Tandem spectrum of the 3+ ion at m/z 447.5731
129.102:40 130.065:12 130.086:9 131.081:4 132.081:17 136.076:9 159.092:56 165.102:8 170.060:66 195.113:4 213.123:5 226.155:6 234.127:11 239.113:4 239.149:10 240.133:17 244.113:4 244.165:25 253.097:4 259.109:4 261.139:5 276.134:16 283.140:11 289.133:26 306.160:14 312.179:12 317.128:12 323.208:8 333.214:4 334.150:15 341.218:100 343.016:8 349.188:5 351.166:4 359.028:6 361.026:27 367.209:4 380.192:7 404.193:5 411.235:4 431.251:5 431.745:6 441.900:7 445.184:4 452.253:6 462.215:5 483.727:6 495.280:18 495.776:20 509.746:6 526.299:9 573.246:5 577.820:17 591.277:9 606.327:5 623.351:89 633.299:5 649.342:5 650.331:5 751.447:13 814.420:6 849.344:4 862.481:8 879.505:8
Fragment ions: y(2) (244.17), y(3) (341.22), y(5) (526.30), y(6) (623.35), y(6)++ (312.18), y(7) (751.45), y(8) (879.51), y(10)++ (577.82), b(3) (462.22), y(1)-H2O (129.10), y(1)-NH3 (130.09), y(2)-H2O (226.16), y(3)-H2O (323.21), y(4)-NH3 (452.25), y(6)-NH3 (606.33), y(8)-NH3 (862.48), y(8)-NH3++ (431.75), y(9)-NH3++ (495.78), b(3)-NH3 (445.18), b(4)-NH3 (573.25), a(2) (306.16), precursor-NH3+++ (441.90), int(PP) (195.11), int(FQ) (276.13), int(PGQ) (283.14), int(PGQP) (380.19), int(FQQ) (404.19), int(QKPG) (411.24), imm(W) (159.09)
Putative IDs: {"WFQQKPGQPPK": "99%"}
Modifications: none | Formula: C64H93N17O15 | Mass error: -4.6 ppm | Bond coverage: 7 of 10 | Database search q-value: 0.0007 | Cleavage: one end was not made by the enzyme | Order not shown by the fragments: F2-Q3, G7-Q8, P10-K11

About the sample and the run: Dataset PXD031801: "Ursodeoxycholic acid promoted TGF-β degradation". Organism of origin: Mus musculus. Digest: trypsin. Instrument: Orbitrap Fusion Lumos (fragmentation by HCD).